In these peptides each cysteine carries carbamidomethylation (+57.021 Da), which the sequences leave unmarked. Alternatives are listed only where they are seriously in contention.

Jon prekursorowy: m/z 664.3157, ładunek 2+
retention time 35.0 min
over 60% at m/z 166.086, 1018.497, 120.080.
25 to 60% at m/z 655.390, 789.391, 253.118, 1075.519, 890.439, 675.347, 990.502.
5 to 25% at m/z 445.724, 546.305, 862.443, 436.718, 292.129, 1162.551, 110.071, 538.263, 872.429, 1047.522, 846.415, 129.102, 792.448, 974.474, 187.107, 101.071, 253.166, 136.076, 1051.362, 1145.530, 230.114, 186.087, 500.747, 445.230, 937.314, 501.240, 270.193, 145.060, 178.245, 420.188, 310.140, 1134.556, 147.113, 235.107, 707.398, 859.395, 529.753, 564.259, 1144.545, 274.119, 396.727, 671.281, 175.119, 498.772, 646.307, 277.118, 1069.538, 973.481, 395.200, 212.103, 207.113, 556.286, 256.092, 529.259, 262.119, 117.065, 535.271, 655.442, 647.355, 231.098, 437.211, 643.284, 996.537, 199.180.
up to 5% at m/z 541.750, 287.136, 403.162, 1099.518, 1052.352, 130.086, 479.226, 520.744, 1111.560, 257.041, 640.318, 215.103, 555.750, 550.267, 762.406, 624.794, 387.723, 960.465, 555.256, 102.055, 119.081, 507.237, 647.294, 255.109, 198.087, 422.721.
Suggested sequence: LRFEENTQGSF [secure]
Modified residues: none
Formula: C58H86N16O20
Theoretical neutral mass: 1326.6204 Da
Mass error: -2.7 ppm
Backbone bonds with an ion: 8 of 10
Protein: Leucine rich repeat protein (PIOMA14_I_1471, A0A0S3UKJ1)
Protein's organism: Prevotella intermedia
Precursor neutral mass: 1326.617 Da
Residues whose order the peaks leave open: L1-R2, F3-E4
Peak identities: 166.086 -> y1 | 1018.497 -> b8 | 120.080 -> imm(F) | 789.391 -> b6 | 253.118 -> y2 | 1075.519 -> b9 | 890.439 -> b7 | 675.347 -> b5 | 990.502 -> a8 | 445.724 -> b7(2+) | 546.305 -> b4 | 862.443 -> a7 | 436.718 -> b7-H2O(2+) | 292.129 -> y3-H2O | 1162.551 -> b10 | 538.263 -> b9(2+) | 872.429 -> b7-H2O | 1047.522 -> a9 | 101.071 -> imm(Q) | 253.166 -> b2-NH3 | 1145.530 -> b10-NH3 | 230.114 -> internal TQ | 186.087 -> internal QG | 500.747 -> b8-H2O(2+) | 501.240 -> b8-NH3(2+) | 270.193 -> b2 | 145.060 -> internal GS | 420.188 -> y4-H2O | 310.140 -> y3 | 1134.556 -> a10 | 235.107 -> y2-H2O | 529.753 -> b9-NH3(2+) | 1144.545 -> b10-H2O | 277.118 -> internal FE | 395.200 -> b6(2+) | 212.103 -> internal TQ-H2O | 529.259 -> b9-H2O(2+) | 117.065 -> internal GS-CO | 647.355 -> a5 | 437.211 -> b7-NH3(2+) | 287.136 -> internal TQG | 102.055 -> imm(E)

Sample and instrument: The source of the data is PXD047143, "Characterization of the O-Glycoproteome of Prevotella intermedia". The sample under study is from Prevotella intermedia ATCC 25611 = DSM 20706. Sample conditions: strain: ATCC 25611. Proteins were subjected to digestion with trypsin. The mass spectrometer used for acquisition was Orbitrap Fusion Lumos.